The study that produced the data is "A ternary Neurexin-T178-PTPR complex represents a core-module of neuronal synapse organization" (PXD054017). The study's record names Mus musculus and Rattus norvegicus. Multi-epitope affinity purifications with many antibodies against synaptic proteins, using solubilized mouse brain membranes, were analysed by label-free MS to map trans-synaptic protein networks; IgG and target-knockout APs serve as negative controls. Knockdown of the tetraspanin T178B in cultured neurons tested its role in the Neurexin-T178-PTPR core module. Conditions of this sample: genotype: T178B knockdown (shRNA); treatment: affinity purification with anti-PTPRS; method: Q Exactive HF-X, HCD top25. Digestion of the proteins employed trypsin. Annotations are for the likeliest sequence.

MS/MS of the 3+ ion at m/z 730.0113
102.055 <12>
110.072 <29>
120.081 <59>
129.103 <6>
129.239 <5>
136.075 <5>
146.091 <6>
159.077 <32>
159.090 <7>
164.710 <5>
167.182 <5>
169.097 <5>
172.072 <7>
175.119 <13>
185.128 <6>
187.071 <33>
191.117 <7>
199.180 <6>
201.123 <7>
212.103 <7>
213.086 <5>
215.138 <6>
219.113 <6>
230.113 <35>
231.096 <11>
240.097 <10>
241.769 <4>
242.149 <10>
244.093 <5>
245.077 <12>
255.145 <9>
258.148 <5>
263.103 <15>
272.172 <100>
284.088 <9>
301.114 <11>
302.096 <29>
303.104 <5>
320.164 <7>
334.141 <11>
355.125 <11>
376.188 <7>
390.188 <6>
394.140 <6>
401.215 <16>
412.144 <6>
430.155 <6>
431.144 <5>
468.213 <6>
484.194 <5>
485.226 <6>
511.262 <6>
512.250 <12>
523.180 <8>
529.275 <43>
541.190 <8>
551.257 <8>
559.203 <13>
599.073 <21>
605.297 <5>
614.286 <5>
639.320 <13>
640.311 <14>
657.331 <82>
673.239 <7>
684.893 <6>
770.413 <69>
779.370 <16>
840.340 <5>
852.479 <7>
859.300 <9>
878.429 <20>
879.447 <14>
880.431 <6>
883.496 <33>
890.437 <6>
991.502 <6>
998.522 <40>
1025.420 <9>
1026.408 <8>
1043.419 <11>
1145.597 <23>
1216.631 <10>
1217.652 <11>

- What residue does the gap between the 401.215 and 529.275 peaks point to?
  The difference is 128.060, which corresponds to glutamine (Q), residue mass 128.059.

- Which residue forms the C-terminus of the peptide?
  Arginine (R).

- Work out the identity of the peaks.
  102.055 -> Imm-E; 120.081 -> Imm-F; 159.077 -> a2; 172.072 -> internal NG; 175.119 -> y1; 185.128 -> internal LA; 187.071 -> b2; 191.117 -> internal AF-CO; 219.113 -> internal AF; 242.149 -> internal LQ; 245.077 -> internal DE; 255.145 -> y2-NH3; 263.103 -> internal FD; 272.172 -> y2; 284.088 -> b3-H2O; 301.114 -> internal NGE; 302.096 -> b3; 320.164 -> y5-H2O(2+); 334.141 -> internal AFD; 376.188 -> internal FDL; 401.215 -> y3; 431.144 -> b4; 511.262 -> y4-H2O; 512.250 -> y4-NH3; 529.275 -> y4; 541.190 -> b6-H2O; 559.203 -> b6; 639.320 -> y5-H2O; 640.311 -> y5-NH3; 657.331 -> y5; 673.239 -> b7; 770.413 -> y6; 859.300 -> b9; 879.447 -> y16(2+); 883.496 -> y7; 998.522 -> y8; 1025.420 -> b11-H2O; 1026.408 -> b11-NH3; 1043.419 -> b11; 1145.597 -> y9; 1216.631 -> y10

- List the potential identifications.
  DADEGANGELAFDLLQQEPR
Posterior probability: 0.99
Other possibilities: none

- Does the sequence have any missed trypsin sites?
  None.

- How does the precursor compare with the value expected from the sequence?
  Theory gives m/z 730.0099; the error is then +1.9 ppm.